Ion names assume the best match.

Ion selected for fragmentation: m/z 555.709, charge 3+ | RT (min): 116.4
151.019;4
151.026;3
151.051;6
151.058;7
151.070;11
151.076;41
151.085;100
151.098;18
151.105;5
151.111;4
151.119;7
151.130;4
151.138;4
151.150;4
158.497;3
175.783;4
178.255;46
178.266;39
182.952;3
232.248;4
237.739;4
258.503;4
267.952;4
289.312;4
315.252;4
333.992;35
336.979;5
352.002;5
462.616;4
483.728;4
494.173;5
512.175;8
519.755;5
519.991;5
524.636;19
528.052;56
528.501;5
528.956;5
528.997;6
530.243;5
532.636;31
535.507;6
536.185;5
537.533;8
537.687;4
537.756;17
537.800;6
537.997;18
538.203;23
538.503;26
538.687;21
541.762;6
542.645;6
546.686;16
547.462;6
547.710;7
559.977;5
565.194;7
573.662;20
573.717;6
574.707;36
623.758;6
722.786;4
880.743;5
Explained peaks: nothing assigned
Proposed sequence: unassigned

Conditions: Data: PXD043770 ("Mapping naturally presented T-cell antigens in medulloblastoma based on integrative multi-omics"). Organism: Homo sapiens. Sample details: material: brain tumor tissue; clinical group: medulloblastoma; extract: HLA class I immunoprecipitation (W6/32). A protease was not used on the sample before the peptides were measured. Mass spectrometer: Orbitrap Fusion Lumos. Fragmentation method: CID.